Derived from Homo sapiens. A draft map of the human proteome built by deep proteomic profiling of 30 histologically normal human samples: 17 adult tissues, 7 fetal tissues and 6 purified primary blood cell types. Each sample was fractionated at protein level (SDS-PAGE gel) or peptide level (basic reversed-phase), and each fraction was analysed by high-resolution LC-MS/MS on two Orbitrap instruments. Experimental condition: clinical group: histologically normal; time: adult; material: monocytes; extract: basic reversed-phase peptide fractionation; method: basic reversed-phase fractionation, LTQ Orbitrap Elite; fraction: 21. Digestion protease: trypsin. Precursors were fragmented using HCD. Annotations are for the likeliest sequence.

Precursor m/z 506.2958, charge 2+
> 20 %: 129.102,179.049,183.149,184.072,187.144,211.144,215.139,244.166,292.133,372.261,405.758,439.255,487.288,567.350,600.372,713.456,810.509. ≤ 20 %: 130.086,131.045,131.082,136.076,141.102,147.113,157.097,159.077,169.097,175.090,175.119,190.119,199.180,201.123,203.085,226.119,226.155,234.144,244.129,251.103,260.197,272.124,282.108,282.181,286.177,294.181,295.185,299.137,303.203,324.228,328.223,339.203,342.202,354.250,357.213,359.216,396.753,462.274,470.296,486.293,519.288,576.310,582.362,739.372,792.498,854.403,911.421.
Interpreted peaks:
129.102,y1-H2O+
130.086,y1-NH3+
131.045,b1+
147.113,y1+
184.072,b2-H2O+
226.155,y2-H2O+
244.166,y2+
282.181,internal API
299.137,b3+
324.228,internal PIL
342.202,internal ILD
354.250,y3-H2O+
357.213,internal LDK
372.261,y3+
396.753,y7-H2O++
405.758,y7++
439.255,internal PILD
470.296,internal ILDK
487.288,y4+
567.350,internal PILDK
582.362,y5-H2O+
600.372,y5+
713.456,y6+
792.498,y7-H2O+
810.509,y7+
Possible sequences:
1. [+43.0058]-SAPILDKPK | 99%
Modifications: carbamylation on the N-terminus
Calculated mass: 1010.5760 Da
Source protein: WAS/WASL-interacting protein family member 1 (WIPF1, O43516)
Position in protein: 55-63
Neutral mass: 1010.577 Da